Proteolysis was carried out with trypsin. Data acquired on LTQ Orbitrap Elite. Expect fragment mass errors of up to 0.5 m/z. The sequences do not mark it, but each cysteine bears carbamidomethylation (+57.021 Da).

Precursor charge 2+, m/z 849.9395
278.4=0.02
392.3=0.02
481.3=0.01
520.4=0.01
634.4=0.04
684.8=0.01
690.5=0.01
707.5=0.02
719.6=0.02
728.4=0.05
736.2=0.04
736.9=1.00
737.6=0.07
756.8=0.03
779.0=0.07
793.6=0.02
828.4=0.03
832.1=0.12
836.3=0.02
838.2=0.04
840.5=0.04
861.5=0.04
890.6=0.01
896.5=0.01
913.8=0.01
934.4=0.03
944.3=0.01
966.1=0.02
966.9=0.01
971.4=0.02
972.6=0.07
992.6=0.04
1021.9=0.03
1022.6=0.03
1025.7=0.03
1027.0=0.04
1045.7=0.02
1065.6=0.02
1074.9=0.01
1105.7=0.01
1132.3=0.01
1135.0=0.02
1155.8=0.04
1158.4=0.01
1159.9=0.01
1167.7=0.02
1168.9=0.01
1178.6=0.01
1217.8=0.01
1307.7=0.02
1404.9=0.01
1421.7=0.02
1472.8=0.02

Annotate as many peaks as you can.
[(392.3, "y3 +NPR[Label:13C(6)]"), (520.4, "y4 +Q"), (634.4, "y5 +N"), (861.5, "y7 +NL"), (992.6, "y8 +M"), (1472.8, "y12"), (736.9, "y12++"), (793.6, "y13++ +L"), (1065.6, "b9"), (1307.7, "b11 +NQ"), (1421.7, "b12 +N"), (934.4, "b8-H2O")]

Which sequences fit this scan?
{"LLPGYYMNLNQNPR[Label:13C(6)]": 0.99}

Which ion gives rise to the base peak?
The peak at m/z 736.9 belongs to y12++, i.e. the last 12 residues (PGYYMNLNQNPR), charge 2+.

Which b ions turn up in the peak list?
b9, b11 and b12.

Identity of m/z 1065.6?
m/z 1065.6 = b9; the first 9 residues (LLPGYYMNL), charge 1+.